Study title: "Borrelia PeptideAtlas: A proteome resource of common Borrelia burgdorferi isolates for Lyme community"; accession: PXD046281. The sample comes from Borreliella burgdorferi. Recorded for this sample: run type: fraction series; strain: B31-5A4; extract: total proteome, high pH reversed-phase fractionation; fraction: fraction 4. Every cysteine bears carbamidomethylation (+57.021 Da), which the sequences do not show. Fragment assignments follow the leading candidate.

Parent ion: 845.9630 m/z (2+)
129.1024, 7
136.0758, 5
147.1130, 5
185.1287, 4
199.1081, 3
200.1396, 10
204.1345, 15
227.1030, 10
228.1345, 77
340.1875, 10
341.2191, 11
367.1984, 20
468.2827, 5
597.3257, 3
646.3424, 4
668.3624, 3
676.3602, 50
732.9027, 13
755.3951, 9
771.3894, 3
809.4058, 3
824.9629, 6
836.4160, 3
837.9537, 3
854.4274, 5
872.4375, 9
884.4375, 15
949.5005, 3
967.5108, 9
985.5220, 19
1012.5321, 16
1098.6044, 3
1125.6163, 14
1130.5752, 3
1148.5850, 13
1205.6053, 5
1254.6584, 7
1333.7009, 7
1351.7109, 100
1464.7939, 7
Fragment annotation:
- y1-H2O, 129.10
- imm. Y, 136.08
- y1, 147.11
- internal PE-CO, 199.11
- y2, 204.13
- internal PE, 227.10
- internal LPE, 340.19
- y3, 367.20
- internal PELK, 468.28
- b11-H2O^2, 597.33
- y6, 668.36
- y12^2, 676.36
- y13^2, 732.90
- y7, 755.40
- y8, 884.44
- y9, 1012.53
- y10, 1125.62
- y11, 1254.66
- y12-H2O, 1333.70
- y12, 1351.71
- y13, 1464.79
What it could be:
1. (ac)-AILPELKESSTIYGK (prob. 99%)
Modifications: acetylation on the N-terminus; Formula: C77H127N17O25; Monoisotopic mass: 1689.9189 Da; Share of listed intensity explained: 63%; Bonds covered: 11 of 14; Residues whose order the peaks leave open: A1-I2, S10-I12